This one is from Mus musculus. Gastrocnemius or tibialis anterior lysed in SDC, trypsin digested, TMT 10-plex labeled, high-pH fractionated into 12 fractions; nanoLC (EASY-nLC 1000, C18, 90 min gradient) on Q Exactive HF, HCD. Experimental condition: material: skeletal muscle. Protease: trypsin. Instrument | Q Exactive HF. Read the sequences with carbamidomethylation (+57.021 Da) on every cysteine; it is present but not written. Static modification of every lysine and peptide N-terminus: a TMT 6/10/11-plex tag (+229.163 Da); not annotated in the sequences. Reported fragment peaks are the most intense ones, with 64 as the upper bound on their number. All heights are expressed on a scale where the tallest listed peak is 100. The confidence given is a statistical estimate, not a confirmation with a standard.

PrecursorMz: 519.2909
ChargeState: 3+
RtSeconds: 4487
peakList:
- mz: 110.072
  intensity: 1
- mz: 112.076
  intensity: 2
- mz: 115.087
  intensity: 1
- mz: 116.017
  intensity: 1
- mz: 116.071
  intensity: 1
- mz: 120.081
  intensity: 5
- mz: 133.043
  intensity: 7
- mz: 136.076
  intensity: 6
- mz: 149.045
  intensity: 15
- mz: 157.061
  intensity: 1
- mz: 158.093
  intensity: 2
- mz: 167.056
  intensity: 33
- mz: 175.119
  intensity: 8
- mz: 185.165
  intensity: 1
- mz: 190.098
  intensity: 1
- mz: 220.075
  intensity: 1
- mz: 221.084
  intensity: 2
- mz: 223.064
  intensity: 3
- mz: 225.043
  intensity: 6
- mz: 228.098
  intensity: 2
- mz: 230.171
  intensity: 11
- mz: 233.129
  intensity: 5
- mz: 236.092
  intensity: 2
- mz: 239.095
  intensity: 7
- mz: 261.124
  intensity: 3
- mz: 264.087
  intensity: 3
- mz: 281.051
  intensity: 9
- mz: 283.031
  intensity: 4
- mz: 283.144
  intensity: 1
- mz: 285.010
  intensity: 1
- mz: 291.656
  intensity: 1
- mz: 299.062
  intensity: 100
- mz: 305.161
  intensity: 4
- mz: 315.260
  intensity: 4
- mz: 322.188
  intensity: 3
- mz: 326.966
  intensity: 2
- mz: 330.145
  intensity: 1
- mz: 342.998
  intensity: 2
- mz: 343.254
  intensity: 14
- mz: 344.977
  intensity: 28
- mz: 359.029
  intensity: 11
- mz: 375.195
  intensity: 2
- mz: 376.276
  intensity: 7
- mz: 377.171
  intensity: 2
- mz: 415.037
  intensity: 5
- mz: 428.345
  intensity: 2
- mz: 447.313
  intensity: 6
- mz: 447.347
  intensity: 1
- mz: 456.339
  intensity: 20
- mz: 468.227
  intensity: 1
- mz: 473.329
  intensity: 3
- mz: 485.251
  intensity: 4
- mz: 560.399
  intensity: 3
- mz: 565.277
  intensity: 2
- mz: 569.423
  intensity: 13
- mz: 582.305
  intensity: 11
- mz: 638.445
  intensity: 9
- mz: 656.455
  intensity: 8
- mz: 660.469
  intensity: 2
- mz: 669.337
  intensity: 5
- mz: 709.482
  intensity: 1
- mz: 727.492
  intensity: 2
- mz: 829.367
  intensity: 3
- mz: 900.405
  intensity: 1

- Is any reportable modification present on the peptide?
  No.

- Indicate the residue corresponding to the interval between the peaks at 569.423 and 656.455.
  Delta = 87.032; match: serine (S) (residue mass 87.032).

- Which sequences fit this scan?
  LILSACSPYFR
Confidence in the match: 0.99

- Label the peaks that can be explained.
  175.119 y1, 322.188 y2, 485.251 y3, 582.305 y4, 291.656 y4++, 669.337 y5, 829.367 y6, 900.405 y7, 343.254 b1, 456.339 b2, 569.423 b3, 656.455 b4, 727.492 b5, 158.093 y1-NH3, 305.161 y2-NH3, 468.227 y3-NH3, 565.277 y4-NH3, 283.144 y4-NH3++, 638.445 b4-H2O, 709.482 b5-H2O, 315.260 a1, 428.345 a2, 120.081 imm. F, 133.043 imm. C(cam), 136.076 imm. Y, 230.171 intact tag

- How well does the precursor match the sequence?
  +5.0 ppm, based on a calculated m/z of 519.2883.

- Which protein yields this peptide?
  Kelch-like protein 41 (Klhl41, A2AUC9), residues 49 to 59.